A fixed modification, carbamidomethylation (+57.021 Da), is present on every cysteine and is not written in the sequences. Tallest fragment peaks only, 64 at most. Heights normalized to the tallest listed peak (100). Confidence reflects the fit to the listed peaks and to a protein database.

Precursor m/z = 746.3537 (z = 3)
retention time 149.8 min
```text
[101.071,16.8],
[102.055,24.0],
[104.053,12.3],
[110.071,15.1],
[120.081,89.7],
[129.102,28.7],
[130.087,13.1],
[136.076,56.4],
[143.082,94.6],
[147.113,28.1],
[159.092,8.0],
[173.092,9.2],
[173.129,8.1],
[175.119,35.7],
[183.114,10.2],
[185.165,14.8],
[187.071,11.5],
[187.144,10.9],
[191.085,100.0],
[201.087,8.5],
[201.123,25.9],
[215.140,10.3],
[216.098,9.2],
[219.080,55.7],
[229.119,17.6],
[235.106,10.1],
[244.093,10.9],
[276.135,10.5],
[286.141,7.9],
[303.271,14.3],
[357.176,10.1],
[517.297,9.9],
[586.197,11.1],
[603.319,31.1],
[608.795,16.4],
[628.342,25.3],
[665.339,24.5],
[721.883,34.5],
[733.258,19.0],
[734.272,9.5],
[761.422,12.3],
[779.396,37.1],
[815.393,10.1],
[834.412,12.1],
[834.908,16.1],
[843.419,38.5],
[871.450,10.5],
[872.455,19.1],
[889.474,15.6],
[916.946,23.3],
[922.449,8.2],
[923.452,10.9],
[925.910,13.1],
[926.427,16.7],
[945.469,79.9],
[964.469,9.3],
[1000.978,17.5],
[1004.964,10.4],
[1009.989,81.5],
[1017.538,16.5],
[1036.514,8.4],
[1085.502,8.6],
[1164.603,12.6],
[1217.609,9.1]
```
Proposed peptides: {"SMEGFQDLLNMRPDQSNVR": 0.99}
Mods: none; Molecular formula: C92H149N29O32S2; Monoisotopic mass: 2236.0365 Da; Cleavages seen: 11 of 18; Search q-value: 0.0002; Source protein: Solute carrier family 12 member 6 (SLC12A6, Q9UHW9); Organism: Homo sapiens
Fragment annotation: 101.071 (imm Q), 102.055 (imm E), 104.053 (imm M), 120.081 (imm F), 175.119 (y(1)), 187.071 (EG internal), 191.085 (a(2)), 201.123 (DL-CO internal), 216.098 (QS internal), 219.080 (b(2)), 229.119 (DL internal), 244.093 (QD internal), 276.135 (FQ internal), 357.176 (QDL internal), 603.319 (y(5)), 608.795 (y(10)(2+)), 665.339 (y(11)(2+)), 721.883 (y(12)(2+)), 779.396 (y(13)(2+)), 815.393 (y(7)), 834.412 (y(14)-H2O(2+)), 834.908 (y(14)-NH3(2+)), 843.419 (y(14)(2+)), 916.946 (y(15)(2+)), 945.469 (y(16)(2+)), 1000.978 (y(17)-H2O(2+)), 1009.989 (y(17)(2+)), 1085.502 (y(9)-NH3)

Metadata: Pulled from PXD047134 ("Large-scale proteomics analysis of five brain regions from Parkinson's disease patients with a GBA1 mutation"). Taxonomy: Homo sapiens. Sample conditions: material: brain tissue; clinical group: idiopathic Parkinson's disease. Digestion was done with trypsin. The mass spectrometer used was Q Exactive HF, with HCD as the fragmentation method.